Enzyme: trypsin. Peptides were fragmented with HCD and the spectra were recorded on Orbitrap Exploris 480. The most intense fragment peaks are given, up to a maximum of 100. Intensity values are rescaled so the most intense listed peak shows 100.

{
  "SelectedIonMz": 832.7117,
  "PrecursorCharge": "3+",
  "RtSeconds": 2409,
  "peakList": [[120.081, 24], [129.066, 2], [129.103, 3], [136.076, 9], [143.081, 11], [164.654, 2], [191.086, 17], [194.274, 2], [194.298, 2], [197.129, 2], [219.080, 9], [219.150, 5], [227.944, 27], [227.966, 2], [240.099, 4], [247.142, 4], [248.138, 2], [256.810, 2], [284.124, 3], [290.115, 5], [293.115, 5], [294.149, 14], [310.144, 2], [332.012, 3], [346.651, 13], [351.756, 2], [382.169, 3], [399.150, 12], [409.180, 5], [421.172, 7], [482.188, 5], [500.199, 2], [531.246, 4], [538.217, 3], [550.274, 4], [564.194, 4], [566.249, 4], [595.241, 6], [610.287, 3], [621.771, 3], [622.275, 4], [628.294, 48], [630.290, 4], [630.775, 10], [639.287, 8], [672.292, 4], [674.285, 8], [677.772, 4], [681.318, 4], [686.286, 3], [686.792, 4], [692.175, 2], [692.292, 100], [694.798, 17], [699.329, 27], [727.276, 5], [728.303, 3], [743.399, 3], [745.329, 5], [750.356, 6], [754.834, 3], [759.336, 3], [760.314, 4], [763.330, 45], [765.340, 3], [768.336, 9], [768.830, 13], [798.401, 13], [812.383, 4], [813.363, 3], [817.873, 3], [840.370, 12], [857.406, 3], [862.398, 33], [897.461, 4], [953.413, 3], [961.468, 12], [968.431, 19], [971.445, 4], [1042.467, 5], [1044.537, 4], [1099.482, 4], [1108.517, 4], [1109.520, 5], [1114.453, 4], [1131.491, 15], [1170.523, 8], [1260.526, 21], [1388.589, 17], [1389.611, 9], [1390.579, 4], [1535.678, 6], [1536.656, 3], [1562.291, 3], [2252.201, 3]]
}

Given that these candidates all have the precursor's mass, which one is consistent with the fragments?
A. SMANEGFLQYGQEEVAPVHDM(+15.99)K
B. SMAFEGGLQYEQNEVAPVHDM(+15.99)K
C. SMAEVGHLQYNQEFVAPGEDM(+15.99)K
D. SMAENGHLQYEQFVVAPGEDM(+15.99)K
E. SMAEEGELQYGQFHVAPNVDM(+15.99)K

D
Matched fragment ions of the b and y series: 5 for A, 4 for B, 12 for C, 24 for D and 5 for E.

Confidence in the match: 99%
Fragment matches: 120.08 (immonium F); 129.10 (y1-H2O); 136.08 (immonium Y); 191.09 (a2); 219.08 (b2); 219.15 (int. FV-CO); 247.14 (int. FV); 284.12 (int. PGE); 290.12 (b3); 293.12 (int. YE); 294.15 (y2); 346.65 (y6++); 382.17 (y7++); 399.15 (int. PGED); 409.18 (y3); 421.17 (int. QYE); 531.25 (y5-CH4SO); 538.22 (y4); 566.25 (b10++); 595.24 (y5); 610.29 (y11-NH3++); 621.77 (b11-H2O++); 622.28 (b11-H2O++ iso1); 628.29 (y6-CH4SO); 630.78 (b11++); 674.29 (y6-H2O); 686.29 (b12-NH3++); 686.79 (b12-NH3++ iso1); 692.29 (y6); 694.80 (b12++); 699.33 (y7-CH4SO); 727.28 (b7); 745.33 (y7-H2O); 759.34 (b13-H2O++); 763.33 (y7); 768.34 (b13++); 798.40 (y8-CH4SO); 817.87 (b14++); 840.37 (b8); 862.40 (y8); 961.47 (y9); 968.43 (b9); 971.45 (b18-NH3++); 1044.54 (y10-CH4SO); 1114.45 (b10-NH3); 1131.49 (b10); 1260.53 (b11); 1388.59 (b12); 1535.68 (b13)